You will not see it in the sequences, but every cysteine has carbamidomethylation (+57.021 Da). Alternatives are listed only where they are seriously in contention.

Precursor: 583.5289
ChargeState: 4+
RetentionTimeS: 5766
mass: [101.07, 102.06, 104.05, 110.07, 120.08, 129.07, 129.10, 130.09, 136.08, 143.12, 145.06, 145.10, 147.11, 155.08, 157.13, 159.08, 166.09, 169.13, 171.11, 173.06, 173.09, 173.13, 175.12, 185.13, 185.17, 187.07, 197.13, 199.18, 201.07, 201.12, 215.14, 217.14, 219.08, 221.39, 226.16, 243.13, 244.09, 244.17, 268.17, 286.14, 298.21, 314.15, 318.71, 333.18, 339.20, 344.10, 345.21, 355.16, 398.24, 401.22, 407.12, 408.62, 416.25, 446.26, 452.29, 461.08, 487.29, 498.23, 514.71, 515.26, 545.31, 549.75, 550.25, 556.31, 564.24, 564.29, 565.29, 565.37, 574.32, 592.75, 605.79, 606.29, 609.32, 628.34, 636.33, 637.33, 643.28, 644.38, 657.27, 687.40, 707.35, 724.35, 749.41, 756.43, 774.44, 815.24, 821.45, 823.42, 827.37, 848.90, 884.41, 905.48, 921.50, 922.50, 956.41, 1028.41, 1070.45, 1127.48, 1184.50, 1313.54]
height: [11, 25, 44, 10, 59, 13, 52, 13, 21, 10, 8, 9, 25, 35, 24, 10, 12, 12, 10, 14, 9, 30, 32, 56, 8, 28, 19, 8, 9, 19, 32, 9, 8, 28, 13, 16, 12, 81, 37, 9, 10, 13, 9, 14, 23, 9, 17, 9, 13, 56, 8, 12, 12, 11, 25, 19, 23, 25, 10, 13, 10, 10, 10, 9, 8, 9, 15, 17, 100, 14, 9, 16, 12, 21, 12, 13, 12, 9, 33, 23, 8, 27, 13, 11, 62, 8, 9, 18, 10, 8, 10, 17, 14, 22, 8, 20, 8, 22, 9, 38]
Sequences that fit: {"N(+0.98)GANEGFHEAVGEIMSLSAATPK": "99%"}
Modifications: deamidation on N1
Calculated monoisotopic mass: 2330.0849 Da
Source protein: Angiotensin-converting enzyme 2 (ACE2, Q9BYF1)
Fragment ions:
y_1: 147.11
y_2: 244.17
y_3: 345.21
y_4: 416.25
y_5: 487.29
y_6: 574.32
y_7: 687.40
y_8: 774.44
y_9: 905.48
b_2: 173.06
b_3: 244.09
b_10: 1028.41
b_10^2: 514.71
b_11: 1127.48
b_11^2: 564.24
b_12: 1184.50
b_12^2: 592.75
b_13: 1313.54
b_13^2: 657.27
y_1-18: 129.10
y_1-17: 130.09
y_2-18: 226.16
y_4-18: 398.24
y_6-18: 556.31
y_8-18: 756.43
a_2: 145.06
internal VGE: 286.14
immonium E: 102.06
immonium M: 104.05
immonium H: 110.07
immonium F: 120.08

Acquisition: Taxon: Homo sapiens. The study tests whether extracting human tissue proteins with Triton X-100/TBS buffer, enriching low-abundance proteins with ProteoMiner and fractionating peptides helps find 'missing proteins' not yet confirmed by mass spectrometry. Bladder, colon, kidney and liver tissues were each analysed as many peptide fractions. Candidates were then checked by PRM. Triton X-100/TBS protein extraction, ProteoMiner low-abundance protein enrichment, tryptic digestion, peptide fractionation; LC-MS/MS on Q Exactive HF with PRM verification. The sample: material: kidney tissue; method: LC-MS/MS, Q Exactive HF. Protease for the digest: trypsin. Fragmentation was done with HCD.